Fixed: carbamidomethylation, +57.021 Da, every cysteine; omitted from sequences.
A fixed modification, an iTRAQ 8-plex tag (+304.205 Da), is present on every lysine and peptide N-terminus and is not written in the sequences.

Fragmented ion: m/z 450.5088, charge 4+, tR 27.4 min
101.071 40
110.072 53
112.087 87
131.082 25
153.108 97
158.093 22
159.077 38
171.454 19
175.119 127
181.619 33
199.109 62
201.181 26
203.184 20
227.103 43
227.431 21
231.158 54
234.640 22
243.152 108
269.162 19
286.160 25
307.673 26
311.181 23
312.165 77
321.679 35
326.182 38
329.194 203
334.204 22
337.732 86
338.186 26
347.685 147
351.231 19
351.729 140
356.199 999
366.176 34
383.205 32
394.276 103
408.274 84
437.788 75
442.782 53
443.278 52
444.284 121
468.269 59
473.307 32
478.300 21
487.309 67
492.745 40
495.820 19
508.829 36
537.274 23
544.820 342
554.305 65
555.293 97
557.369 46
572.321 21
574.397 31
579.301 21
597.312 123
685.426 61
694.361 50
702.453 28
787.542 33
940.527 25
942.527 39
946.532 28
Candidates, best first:
  RLQLSADPERPGR, secure
Modifications: only the fixed ones
Mass error: -3.1 ppm
Fragment annotation: 101.071 immonium Q | 112.087 immonium R-NH3 | 131.082 SA-CO internal | 158.093 y1-NH3 | 159.077 SA internal | 175.119 y1 | 199.109 PE-CO internal | 227.103 PE internal | 231.158 b1++ | 234.640 y4-NH3++ | 243.152 y4++ | 307.673 y5++ | 311.181 y3-H2O | 312.165 y3-NH3 | 329.194 y3 | 347.685 y6-NH3++ | 351.729 b3++ | 356.199 y6++ | 383.205 PER internal | 408.274 b4++ | 442.782 b5-H2O++ | 443.278 b5-NH3++ | 468.269 y4-NH3 | 478.300 b6-H2O++ | 487.309 b6++ | 492.745 y9++ | 537.274 PERPG internal | 544.820 b7++ | 557.369 b2-NH3 | 574.397 b2 | 597.312 y5-NH3 | 685.426 b3-NH3 | 694.361 y6-NH3 | 702.453 b3

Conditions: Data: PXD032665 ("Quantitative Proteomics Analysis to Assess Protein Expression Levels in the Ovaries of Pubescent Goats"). The sample under study is from Capra hircus. Sample details: strain: Anhui white goat; material: ovary; itraq mix: prepubertal and pubertal ovaries. The digest was prepared with trypsin. Mass spectrometer: Q Exactive HF.